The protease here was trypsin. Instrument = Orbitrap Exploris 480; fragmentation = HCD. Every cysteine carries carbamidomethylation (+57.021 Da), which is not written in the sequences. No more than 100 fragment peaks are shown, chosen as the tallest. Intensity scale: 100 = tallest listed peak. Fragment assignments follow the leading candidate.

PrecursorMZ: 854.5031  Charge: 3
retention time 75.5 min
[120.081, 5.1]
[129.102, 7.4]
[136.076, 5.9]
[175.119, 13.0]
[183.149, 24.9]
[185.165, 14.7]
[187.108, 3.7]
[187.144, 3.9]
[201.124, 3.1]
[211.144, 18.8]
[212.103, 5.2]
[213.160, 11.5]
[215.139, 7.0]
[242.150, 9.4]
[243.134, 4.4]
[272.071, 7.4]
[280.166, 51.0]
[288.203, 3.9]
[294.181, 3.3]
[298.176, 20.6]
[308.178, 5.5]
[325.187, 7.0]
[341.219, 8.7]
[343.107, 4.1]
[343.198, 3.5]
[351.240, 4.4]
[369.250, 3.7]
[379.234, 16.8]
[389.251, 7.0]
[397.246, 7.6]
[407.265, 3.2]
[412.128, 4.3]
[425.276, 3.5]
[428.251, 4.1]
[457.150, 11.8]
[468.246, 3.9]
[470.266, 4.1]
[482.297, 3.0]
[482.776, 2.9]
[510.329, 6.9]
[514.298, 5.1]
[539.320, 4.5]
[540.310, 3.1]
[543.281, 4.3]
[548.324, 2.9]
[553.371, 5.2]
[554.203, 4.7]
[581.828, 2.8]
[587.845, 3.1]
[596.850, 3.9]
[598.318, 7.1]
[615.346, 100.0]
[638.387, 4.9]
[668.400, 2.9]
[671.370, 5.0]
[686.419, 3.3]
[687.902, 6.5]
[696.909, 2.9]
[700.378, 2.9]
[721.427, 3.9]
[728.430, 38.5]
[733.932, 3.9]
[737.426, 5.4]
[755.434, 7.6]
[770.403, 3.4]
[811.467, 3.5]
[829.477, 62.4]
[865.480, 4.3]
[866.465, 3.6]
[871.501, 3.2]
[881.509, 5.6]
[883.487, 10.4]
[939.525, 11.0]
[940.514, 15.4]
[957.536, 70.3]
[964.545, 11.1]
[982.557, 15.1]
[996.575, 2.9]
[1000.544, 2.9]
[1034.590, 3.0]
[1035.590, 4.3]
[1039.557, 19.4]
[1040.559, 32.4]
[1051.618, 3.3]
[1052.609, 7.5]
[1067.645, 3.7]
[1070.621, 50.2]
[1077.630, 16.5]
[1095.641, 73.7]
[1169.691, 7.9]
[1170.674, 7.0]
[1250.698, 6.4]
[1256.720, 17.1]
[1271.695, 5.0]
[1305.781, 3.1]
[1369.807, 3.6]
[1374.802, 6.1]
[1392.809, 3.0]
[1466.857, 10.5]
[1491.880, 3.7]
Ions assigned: y5 = 615.346 | b10 = 1095.641 | y8 = 957.536 | y7 = 829.477 | internal PLS-H2O = 280.166 | y9 = 1070.621 | y6 = 728.430 | internal PL-CO = 183.149 | internal PLS = 298.176 | internal PL = 211.144 | y11 = 1256.720 | b10-H2O = 1077.630 | y8-NH3 = 940.514 | b9 = 982.557 | a2 = 185.165 | y1 = 175.119 | b2 = 213.160 | b9-H2O = 964.545 | y8-H2O = 939.525 | y13 = 1466.857 | internal LQ = 242.150 | b3 = 341.219 | y10 = 1169.691 | internal PLSV = 397.246 | y9-H2O = 1052.609 | y5-NH3 = 598.318 | internal LT = 215.139 | y3 = 389.251 | internal LQT-H2O = 325.187 | internal PLSVL = 510.329 | b13-H2O^2 = 687.902 | b13-H2O = 1374.802 | b8 = 881.509 | y5^2 = 308.178 | b6 = 671.370 | internal PLSVLQ = 638.387 | b10-H2O^2 = 539.320 | b5 = 543.281 | y8-H2O^2 = 470.266 | b4 = 428.251 | y13^2 = 733.932 | y2 = 288.203 | internal LT-CO = 187.144 | b11^2 = 596.850 | internal SV = 187.108 | a10 = 1067.645 | b14 = 1491.880 | y12 = 1369.807 | y7-H2O = 811.467 | internal PLTI = 425.276 | internal LQT = 343.198 | b12 = 1305.781 | b11-H2O^2 = 587.845 | internal LS = 201.124 | b13 = 1392.809 | b9-H2O^2 = 482.776 | b10^2 = 548.324 | b13^2 = 696.909
Best candidate: VLQSDKPLTIPLSVLQTLPETLR 99%
Modified residues: none
Molecular formula: C116H201N29O35
Theoretical neutral mass: 2560.4840 Da
Error: +1.4 ppm
Precursor neutral mass: 2560.487 Da